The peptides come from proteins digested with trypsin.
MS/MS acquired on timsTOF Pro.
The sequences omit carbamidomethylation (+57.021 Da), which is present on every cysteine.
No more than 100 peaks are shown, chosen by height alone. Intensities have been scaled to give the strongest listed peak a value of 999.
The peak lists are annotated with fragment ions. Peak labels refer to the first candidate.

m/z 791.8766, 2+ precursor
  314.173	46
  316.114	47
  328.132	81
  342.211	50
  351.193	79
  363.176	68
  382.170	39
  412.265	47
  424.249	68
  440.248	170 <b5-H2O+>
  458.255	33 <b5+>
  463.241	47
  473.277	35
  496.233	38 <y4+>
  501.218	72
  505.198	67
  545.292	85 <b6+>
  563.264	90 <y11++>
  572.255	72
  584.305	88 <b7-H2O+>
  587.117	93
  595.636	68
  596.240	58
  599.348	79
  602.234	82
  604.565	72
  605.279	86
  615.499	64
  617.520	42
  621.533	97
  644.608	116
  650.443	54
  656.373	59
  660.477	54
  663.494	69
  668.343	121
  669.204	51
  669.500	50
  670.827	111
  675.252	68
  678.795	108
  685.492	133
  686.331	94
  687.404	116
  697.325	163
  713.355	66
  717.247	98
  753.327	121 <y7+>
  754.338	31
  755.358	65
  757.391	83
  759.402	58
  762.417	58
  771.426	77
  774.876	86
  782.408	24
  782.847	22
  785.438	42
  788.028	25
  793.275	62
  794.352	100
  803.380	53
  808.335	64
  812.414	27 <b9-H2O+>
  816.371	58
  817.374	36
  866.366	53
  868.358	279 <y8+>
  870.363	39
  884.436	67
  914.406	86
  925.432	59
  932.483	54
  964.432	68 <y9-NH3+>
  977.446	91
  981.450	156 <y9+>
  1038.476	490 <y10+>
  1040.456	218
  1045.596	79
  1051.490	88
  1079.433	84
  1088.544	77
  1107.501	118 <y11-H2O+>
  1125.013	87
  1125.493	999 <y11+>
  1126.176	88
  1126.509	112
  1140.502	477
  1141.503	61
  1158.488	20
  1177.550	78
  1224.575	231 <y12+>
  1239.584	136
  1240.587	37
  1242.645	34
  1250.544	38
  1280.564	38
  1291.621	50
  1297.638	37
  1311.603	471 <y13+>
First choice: ASISVSGLDGAEYADK
Probability correct: 99%
Other candidates: none
Mods: none
Monoisotopic mass: 1581.7522 Da
Precursor neutral mass: 1581.739 Da
Stretches of unproven order: A1-I3, G10-E12, Y13-K16